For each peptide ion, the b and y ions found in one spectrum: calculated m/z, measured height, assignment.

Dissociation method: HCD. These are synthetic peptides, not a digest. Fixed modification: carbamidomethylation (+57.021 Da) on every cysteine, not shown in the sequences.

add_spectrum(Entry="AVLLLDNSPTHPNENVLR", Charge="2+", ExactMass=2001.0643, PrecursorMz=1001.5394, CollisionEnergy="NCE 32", Mz=[171.113, 175.119, 284.197, 288.203, 387.271, 397.281, 501.314, 510.365, 588.810, 625.392, 630.357, 632.326, 689.347, 739.435, 744.400, 746.861, 803.403, 826.467, 841.453, 859.945, 916.487, 978.512, 1079.559, 1161.626, 1176.612, 1263.644, 1377.687, 1492.714, 1501.765, 1605.798, 1615.807, 1718.882], y=[27, 17, 81, 5, 3, 29, 12, 7, 9, 3, 4, 5, 14, 2, 5, 9, 10, 7, 100, 14, 11, 17, 6, 11, 58, 17, 19, 25, 1, 17, 1, 4], label=["b2", "y1", "b3", "y2", "y3", "b4", "y4", "b5", "y10++", "b6", "y5", "y11++", "y12++", "b7", "y6", "y13++", "y14++", "b8", "y7", "y15++", "y16++", "y8", "y9", "b11", "y10", "y11", "y12", "y13", "b14", "y14", "b15", "y15"])

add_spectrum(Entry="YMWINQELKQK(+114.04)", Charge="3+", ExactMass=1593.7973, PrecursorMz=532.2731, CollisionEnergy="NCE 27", Mz=[261.156, 295.111, 315.700, 389.214, 444.251, 481.190, 501.272, 517.309, 557.814, 630.393, 650.854, 716.374, 759.436, 836.376, 887.495, 965.419, 1001.537, 1114.621], y=[29, 50, 4, 15, 9, 31, 26, 42, 19, 52, 100, 20, 34, 4, 17, 4, 58, 9], label=["y1", "b2", "y4++", "y2", "y6++", "b3", "y7++", "y3", "y8++", "y4", "y9++", "y10++", "y5", "b6", "y6", "b7", "y7", "y8"])

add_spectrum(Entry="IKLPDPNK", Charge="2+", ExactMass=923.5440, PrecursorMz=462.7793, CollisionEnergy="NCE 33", Mz=[147.113, 237.121, 242.186, 261.156, 285.648, 342.190, 355.270, 358.208, 406.237, 473.235, 567.350, 570.288, 683.372, 811.467], y=[10, 3, 28, 8, 2, 1, 22, 100, 7, 9, 3, 58, 49, 7], label=["y1", "y4++", "b2", "y2", "y5++", "y6++", "b3", "y3", "y7++", "y4", "b5", "y5", "y6", "y7"])

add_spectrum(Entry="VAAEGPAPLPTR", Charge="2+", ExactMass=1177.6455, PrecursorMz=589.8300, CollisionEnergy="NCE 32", Mz=[171.113, 175.119, 242.150, 276.167, 327.700, 371.193, 373.219, 376.227, 404.737, 428.214, 469.259, 486.303, 504.777, 540.296, 583.356, 596.304, 654.393, 751.446, 808.468, 937.510, 1008.547, 1079.584], y=[57, 4, 30, 1, 2, 6, 29, 11, 8, 3, 1, 3, 1, 1, 75, 2, 11, 82, 100, 30, 30, 9], label=["b2", "y1", "b3", "y2", "y6++", "b4", "y3", "y7++", "y8++", "b5", "y9++", "y4", "y10++", "y11++", "y5", "b7", "y6", "y7", "y8", "y9", "y10", "y11"])

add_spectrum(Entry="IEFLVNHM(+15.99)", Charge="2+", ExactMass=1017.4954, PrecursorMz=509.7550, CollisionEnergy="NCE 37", Mz=[166.053, 243.134, 303.112, 390.202, 417.155, 516.224, 629.308, 776.376, 905.419], y=[100, 70, 48, 17, 33, 28, 17, 22, 5], label=["y1", "b2", "y2", "b3", "y3", "y4", "y5", "y6", "y7"])

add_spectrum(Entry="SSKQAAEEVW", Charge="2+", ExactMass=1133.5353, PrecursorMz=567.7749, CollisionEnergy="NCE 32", Mz=[175.071, 205.097, 287.153, 303.166, 304.166, 351.674, 416.196, 431.225, 502.262, 573.299, 702.342, 831.384, 832.384, 930.453, 960.479], y=[3, 100, 2, 4, 22, 5, 8, 12, 14, 17, 25, 51, 13, 21, 2], label=["b2", "y1", "b6++", "b3", "y2", "b7++", "b8++", "b4", "b5", "b6", "b7", "b8", "y7", "b9", "y8"])

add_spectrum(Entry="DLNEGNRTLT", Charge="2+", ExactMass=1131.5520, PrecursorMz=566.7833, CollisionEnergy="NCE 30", Mz=[120.066, 229.118, 233.150, 343.161, 395.706, 400.188, 450.712, 472.204, 490.298, 507.254, 604.341, 661.363, 790.405, 799.369, 900.417, 904.448, 1013.501], y=[24, 10, 6, 17, 2, 3, 7, 9, 7, 5, 8, 100, 86, 9, 19, 12, 12], label=["y1", "b2", "y2", "b3", "y7++", "b7++", "b8++", "b4", "y4", "b9++", "y5", "y6", "y7", "b7", "b8", "y8", "b9"])

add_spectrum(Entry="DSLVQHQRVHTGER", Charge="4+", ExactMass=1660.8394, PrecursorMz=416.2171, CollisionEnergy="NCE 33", Mz=[175.119, 181.095, 203.066, 300.148, 304.162, 316.150, 361.183, 373.864, 416.550, 427.733, 449.573, 462.231, 482.752, 487.267, 491.762, 516.278, 543.277, 560.292, 599.290, 624.321, 673.855, 679.850, 698.358], y=[16, 5, 13, 4, 2, 2, 13, 30, 9, 11, 44, 21, 8, 16, 42, 6, 4, 100, 11, 73, 30, 1, 5], label=["y1", "y3++", "b2", "y5++", "y2", "b3", "y3", "y9+++", "y10+++", "y7++", "y11+++", "y4", "b8++", "y12+++", "y8++", "y13+++", "b5", "y9++", "y5", "y10++", "y11++", "b12++", "y6"])

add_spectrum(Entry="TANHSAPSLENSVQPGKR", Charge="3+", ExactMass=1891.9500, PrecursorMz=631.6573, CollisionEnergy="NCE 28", Mz=[173.092, 175.119, 229.148, 293.177, 340.162, 342.711, 360.235, 383.678, 386.227, 424.194, 440.220, 443.249, 457.288, 504.741, 507.770, 511.226, 561.762, 582.263, 585.347, 605.278, 654.813, 656.354, 679.316, 684.415, 691.873, 718.842, 735.389, 766.348, 767.368, 771.447, 803.918, 860.940, 879.432, 885.490, 1008.474, 1014.533, 1122.517, 1209.549], y=[7, 12, 7, 2, 2, 7, 2, 5, 9, 12, 9, 26, 100, 21, 14, 12, 14, 37, 72, 42, 5, 35, 2, 37, 14, 5, 33, 26, 7, 30, 19, 7, 28, 44, 21, 16, 5, 5], label=["b2", "y1", "y4++", "y5++", "b7++", "y6++", "y3", "b8++", "y7++", "b4", "b9++", "y8++", "y4", "b10++", "y9++", "b5", "b11++", "b6", "y5", "b12++", "b13++", "y12++", "b7", "y6", "y13++", "b14++", "y14++", "b8", "b15++", "y7", "y15++", "y16++", "b9", "y8", "b10", "y9", "b11", "b12"])

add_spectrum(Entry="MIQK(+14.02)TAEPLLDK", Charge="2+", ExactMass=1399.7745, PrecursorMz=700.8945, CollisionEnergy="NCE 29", Mz=[147.113, 245.132, 262.140, 373.190, 375.224, 408.718, 457.244, 570.328, 578.832, 585.361, 616.349, 635.374, 687.386, 785.440, 816.428, 886.488, 1026.565, 1028.599, 1139.649, 1254.676], y=[43, 4, 81, 6, 42, 5, 39, 10, 23, 63, 19, 15, 8, 8, 100, 28, 56, 18, 48, 35], label=["y1", "b2", "y2", "b3", "y3", "b7++", "b8++", "b10++", "y10++", "y5", "b5", "y11++", "b6", "y7", "b7", "y8", "b9", "y9", "b10", "b11"])

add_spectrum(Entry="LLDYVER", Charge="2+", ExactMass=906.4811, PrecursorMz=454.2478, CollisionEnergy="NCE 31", Mz=[175.119, 227.175, 304.162, 342.202, 403.230, 566.293, 681.320, 794.404], y=[12, 10, 3, 3, 7, 31, 100, 26], label=["y1", "b2", "y2", "b3", "y3", "y4", "y5", "y6"])

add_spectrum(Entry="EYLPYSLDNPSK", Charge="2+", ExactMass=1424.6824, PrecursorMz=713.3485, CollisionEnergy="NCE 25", Mz=[293.113, 331.198, 406.197, 445.241, 510.753, 560.267, 567.295, 673.352, 760.384, 923.447, 1020.500, 1133.584], y=[41, 3, 9, 4, 62, 4, 20, 4, 12, 7, 100, 9], label=["b2", "y3", "b3", "y4", "y9++", "y5", "y10++", "y6", "y7", "y8", "y9", "y10"])

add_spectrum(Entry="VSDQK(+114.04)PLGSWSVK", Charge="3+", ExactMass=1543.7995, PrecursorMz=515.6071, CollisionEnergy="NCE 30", Mz=[147.113, 187.108, 246.181, 302.135, 333.213, 336.669, 385.196, 430.193, 437.245, 441.738, 519.293, 558.314, 606.325, 622.343, 663.346, 672.331, 679.857, 723.373, 776.430, 873.483, 882.468, 1026.521, 1115.621], y=[12, 14, 3, 4, 9, 5, 1, 9, 24, 2, 6, 11, 9, 6, 62, 12, 5, 17, 22, 100, 1, 2, 5], label=["y1", "b2", "y2", "b3", "y3", "b5++", "b6++", "b4", "y8++", "b7++", "y4", "y9++", "y5", "y10++", "y6", "b5", "y11++", "y12++", "y7", "y8", "b7", "b9", "y9"])

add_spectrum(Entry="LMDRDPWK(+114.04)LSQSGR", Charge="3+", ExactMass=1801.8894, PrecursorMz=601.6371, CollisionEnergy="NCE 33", Mz=[175.119, 232.140, 245.132, 316.147, 319.172, 447.231, 516.260, 534.263, 538.286, 578.782, 586.812, 631.287, 635.324, 647.347, 722.376, 728.340, 779.890, 845.410, 889.485, 914.419, 1075.564, 1156.557, 1172.617], y=[11, 4, 3, 2, 13, 17, 9, 94, 3, 14, 17, 56, 2, 100, 7, 8, 34, 39, 27, 30, 6, 8, 6], label=["y1", "y2", "b2", "b5++", "y3", "y4", "b4", "y5", "y8++", "b8++", "y9++", "b5", "b9++", "y6", "y11++", "b6", "y12++", "y13++", "y7", "b7", "y8", "b8", "y9"])